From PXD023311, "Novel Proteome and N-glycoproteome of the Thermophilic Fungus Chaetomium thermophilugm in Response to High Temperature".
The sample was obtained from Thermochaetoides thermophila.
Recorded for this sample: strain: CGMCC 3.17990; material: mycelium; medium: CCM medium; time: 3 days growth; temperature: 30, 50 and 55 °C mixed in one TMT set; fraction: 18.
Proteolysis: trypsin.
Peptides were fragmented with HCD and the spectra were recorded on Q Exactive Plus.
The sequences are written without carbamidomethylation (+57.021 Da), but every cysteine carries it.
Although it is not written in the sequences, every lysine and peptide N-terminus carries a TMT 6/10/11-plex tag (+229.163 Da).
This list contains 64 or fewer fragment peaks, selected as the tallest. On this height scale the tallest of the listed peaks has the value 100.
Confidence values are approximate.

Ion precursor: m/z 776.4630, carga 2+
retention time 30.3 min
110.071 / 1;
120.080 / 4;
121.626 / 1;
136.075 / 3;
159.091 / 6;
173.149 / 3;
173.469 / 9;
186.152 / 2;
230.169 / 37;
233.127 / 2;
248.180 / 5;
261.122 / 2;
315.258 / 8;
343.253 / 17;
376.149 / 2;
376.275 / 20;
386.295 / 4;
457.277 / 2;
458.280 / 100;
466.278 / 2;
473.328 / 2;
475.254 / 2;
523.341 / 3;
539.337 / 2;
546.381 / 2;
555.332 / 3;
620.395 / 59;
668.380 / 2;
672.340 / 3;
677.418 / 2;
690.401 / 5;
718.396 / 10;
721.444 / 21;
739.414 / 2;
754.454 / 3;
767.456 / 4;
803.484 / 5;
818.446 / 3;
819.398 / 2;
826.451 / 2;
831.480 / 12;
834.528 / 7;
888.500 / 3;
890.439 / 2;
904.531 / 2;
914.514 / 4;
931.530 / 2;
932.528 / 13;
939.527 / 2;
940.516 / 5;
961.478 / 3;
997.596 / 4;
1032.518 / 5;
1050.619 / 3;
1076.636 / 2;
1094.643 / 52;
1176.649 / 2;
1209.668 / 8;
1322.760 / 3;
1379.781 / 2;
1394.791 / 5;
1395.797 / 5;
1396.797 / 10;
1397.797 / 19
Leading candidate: LDPYLTPFK
P(correct): 99%
Modified residues: only the fixed ones | Monoisotopic mass: 1550.9114 Da | Error: +0.0 ppm | Explained intensity: 76% | Bond coverage: 8 of 8 | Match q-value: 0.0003 | Protein match: 1,4-alpha-glucan-branching enzyme (CTHT_0006230, G0RYC8) | Protein's organism: Chaetomium thermophilum | Residues the ladder does not order: none
Fragment matches: imm(F) (120.080), imm(Y) (136.075), cleaved tag (230.169), int. PY-28 (233.127), int. PY (261.122), a1 (315.258), b1 (343.253), int. DPY (376.149), y1 (376.275), b2 (458.280), int. PYLT (475.254), y2 (523.341), b3 (555.332), y3 (620.395), a4 (690.401), b4 (718.396), y4 (721.444), parent-18(2+) (767.456), a5 (803.484), b5 (831.480), y5 (834.528), a6 (904.531), b6-18 (914.514), b6 (932.528), y6 (997.596), y7-18 (1076.636), y7 (1094.643), b8 (1176.649), y8 (1209.668)